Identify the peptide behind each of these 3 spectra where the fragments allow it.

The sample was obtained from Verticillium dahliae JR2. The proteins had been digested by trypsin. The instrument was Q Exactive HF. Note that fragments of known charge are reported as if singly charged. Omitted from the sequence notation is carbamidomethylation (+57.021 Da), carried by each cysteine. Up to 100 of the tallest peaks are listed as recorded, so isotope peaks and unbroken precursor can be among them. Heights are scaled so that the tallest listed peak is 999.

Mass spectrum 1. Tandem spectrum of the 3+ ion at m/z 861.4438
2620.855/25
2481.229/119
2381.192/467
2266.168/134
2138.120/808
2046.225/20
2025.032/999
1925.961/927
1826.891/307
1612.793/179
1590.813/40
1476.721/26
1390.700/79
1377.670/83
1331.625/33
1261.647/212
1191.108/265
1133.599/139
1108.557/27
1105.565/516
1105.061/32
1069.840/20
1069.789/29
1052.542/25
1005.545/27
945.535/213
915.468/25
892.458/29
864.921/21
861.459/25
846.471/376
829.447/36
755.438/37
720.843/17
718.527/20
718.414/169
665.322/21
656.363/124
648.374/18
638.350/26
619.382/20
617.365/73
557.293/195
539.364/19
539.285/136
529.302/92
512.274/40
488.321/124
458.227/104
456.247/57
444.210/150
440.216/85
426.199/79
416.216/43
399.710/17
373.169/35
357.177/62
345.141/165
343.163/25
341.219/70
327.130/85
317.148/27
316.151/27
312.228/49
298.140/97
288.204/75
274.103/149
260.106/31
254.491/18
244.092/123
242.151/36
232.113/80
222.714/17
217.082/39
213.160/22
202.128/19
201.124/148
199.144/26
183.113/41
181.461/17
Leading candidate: none found
Precursor neutral mass: 2581.310 Da

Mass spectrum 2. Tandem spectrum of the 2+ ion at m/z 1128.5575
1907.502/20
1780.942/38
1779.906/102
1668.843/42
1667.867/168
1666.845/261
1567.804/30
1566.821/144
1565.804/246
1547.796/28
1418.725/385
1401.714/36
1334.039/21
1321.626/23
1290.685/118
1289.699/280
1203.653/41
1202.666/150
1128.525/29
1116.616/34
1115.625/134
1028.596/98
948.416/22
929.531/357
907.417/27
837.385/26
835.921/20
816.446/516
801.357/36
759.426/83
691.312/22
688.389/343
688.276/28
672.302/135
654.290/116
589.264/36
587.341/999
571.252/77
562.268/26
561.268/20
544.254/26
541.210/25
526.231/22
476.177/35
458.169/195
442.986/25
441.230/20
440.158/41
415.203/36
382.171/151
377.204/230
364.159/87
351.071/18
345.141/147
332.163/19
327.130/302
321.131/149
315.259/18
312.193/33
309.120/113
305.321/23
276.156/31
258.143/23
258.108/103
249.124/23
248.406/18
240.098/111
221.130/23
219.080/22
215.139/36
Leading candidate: EQSMLTFESSSVLGATPITEK picked at isotope +1
P(correct): 99%
Other possibilities: none
Precursor neutral mass: 2255.100 Da (M+1 peak)
Fragment ions:
m/z 215.139: internal LT
m/z 219.080: internal SM
m/z 221.130: internal TF-CO
m/z 240.098: b2-H2O
m/z 249.124: internal TF
m/z 258.108: b2
m/z 258.143: y2-H2O
m/z 276.156: y2
m/z 312.193: internal TPI
m/z 327.130: b3-H2O
m/z 332.163: internal SML
m/z 345.141: b3
m/z 377.204: y3
m/z 458.169: b4-H2O
m/z 476.177: b4
m/z 561.268: a5
m/z 562.268: a5+i
m/z 571.252: b5-H2O
m/z 587.341: y5
m/z 589.264: b5
m/z 672.302: b6-H2O
m/z 688.389: y6
m/z 759.426: y7
m/z 816.446: y8
m/z 837.385: b7
m/z 929.531: y9
m/z 948.416: b8-H2O
m/z 1028.596: y10
m/z 1115.625: y11
m/z 1202.666: y12
m/z 1289.699: y13
m/z 1401.714: y14-NH3
m/z 1418.725: y14
m/z 1547.796: y15-H2O
m/z 1565.804: y15
m/z 1666.845: y16

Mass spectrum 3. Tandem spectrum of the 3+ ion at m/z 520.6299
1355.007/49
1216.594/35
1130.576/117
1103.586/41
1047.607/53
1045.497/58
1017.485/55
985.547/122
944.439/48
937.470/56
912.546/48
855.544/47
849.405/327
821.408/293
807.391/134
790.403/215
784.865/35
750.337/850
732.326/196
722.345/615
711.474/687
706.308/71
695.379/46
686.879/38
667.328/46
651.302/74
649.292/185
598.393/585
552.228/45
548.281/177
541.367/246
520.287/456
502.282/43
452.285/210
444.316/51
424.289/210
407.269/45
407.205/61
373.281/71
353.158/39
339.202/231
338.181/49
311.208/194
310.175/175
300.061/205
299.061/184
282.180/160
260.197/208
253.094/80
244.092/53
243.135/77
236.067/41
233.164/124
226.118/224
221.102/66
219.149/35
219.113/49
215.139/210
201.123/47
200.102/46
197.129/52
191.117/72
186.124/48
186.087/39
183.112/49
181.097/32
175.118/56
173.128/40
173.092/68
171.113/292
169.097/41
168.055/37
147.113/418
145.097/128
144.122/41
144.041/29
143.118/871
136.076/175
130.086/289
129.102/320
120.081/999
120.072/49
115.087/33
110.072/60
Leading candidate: AVENVNTVIGPALIK plus a sodium ion in place of a proton (+21.982 Da), site not determined
P(correct): 90%
Other possibilities: none
Precursor neutral mass: 1558.868 Da
Fragment ions:
m/z 129.102: y1-H2O
m/z 130.086: y1-NH3
m/z 143.118: a2
m/z 144.122: a2+i
m/z 147.113: y1
m/z 169.097: internal PA
m/z 171.113: b2
m/z 173.128: internal TV-CO
m/z 183.112: internal TV-H2O
m/z 201.123: internal TV
m/z 226.118: internal GPA
m/z 260.197: y2
m/z 282.180: internal PAL
m/z 339.202: internal IGPA
m/z 373.281: y3
m/z 444.316: y4
m/z 541.367: y5
m/z 598.393: y6
m/z 649.292: b6
m/z 686.879: y13-NH3²⁺
m/z 695.379: y13²⁺
m/z 711.474: y7
m/z 722.345: a7
m/z 732.326: b7-H2O
m/z 750.337: b7
m/z 821.408: a8
m/z 849.405: b8